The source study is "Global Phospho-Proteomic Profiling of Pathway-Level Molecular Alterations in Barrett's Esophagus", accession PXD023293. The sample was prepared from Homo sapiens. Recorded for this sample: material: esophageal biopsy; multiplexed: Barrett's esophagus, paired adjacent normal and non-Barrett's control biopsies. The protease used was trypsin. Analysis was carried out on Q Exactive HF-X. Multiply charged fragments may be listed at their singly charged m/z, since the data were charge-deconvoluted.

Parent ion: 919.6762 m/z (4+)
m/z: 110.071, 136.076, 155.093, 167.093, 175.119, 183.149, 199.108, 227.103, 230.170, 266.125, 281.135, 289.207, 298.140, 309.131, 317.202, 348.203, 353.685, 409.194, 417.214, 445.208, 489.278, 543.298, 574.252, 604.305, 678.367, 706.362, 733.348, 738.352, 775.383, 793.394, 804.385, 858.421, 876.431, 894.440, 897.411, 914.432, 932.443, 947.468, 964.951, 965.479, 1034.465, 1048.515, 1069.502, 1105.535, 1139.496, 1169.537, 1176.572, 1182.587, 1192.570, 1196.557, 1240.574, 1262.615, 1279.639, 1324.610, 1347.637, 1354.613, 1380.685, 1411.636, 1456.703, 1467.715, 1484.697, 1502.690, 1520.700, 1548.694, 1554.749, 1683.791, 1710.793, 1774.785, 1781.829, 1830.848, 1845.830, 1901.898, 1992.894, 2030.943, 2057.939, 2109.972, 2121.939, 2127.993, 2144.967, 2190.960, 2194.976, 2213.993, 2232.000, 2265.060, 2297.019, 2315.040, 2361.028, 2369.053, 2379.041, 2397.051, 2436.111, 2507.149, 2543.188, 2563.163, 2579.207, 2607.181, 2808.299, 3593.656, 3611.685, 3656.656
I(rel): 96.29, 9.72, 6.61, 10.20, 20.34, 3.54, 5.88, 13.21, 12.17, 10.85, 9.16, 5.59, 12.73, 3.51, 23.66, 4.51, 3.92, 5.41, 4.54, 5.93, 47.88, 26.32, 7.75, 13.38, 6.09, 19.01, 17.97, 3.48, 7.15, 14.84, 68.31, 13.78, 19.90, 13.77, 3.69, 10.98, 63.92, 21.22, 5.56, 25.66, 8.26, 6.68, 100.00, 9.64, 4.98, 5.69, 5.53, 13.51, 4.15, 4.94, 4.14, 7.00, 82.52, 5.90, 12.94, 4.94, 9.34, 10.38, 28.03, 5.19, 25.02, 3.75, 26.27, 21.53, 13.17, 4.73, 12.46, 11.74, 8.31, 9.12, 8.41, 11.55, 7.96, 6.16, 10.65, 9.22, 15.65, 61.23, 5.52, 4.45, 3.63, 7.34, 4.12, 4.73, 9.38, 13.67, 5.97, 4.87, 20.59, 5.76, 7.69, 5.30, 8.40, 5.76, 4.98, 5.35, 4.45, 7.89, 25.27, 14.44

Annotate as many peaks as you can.
ion	m/z
y_1 +R	175.12
y_4 +SQV	489.28
y_5 +D	604.31
y_6 +E	733.35
y_7 +A	804.39
y_8 +Q	932.44
y_9 +H	1069.50
y_10 +L	1182.59
y_11 +P	1279.64
y_12 +T	1380.69
y_13 +S	1467.72
y_14 +S	1554.75
y_15 +E	1683.79
y_16 +F	1830.85
y_17 +A	1901.90
y_18 +E	2030.94
y_19 +P	2127.99
y_20 +H	2265.06
y_23 +GGG	2436.11
y_24 +A	2507.15
b_1 +(+229.16)-S	317.20
b_3 +PE	543.30
b_4 +Y	706.36
b_5 +S	793.39
b_6 +T	894.44
b_7 +A	965.48
b_9 +M(+15.99)G	1169.54
b_10 +A	1240.57
b_12 +GG	1354.61
b_13 +G	1411.64
b_14 +H	1548.69
b_16 +PE	1774.79
b_17 +A	1845.83
b_18 +F	1992.89
b_19 +E	2121.94
b_22 +SST	2397.05
b_24 +PL	2607.18
y_8-H2O	914.43
y_11-NH3	1262.62
y_19-H2O	2109.97
b_5-H2O	775.38
b_6-H2O	876.43
b_7-H2O	947.47
b_8-CH4SO	1048.52
b_9-CH4SO	1105.54
b_10-CH4SO	1176.57
b_13-CH4SO	1347.64
b_14-CH4SO	1484.70
b_16-CH4SO	1710.79
b_17-CH4SO	1781.83
b_19-CH4SO	2057.94
b_20-CH4SO	2144.97
b_20-H2O	2190.96
b_21-CH4SO	2232.00
b_21-H2O^2+	1139.50
b_22-H2O	2379.04
b_24-CH4SO	2543.19
b_26-CH4SO	2808.30
a_1	289.21
a_4	678.37
a_14	1520.70
a_22	2369.05
a_24	2579.21
int(TP)	199.11
int(PE)	227.10
int(HQ)	266.13
int(PEA)	298.14
int(GGGH)	309.13
int(PLH)	348.20
int(PEAF)	445.21
int(PEAFE)	574.25
imm. H	110.07
imm. Y	136.08
cleaved tag	230.17

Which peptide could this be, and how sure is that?
- (+229.16)-SPEYSTAM(+15.99)GAGGGHPEAFESSTPLHQAEDSQVR - very strong, 99%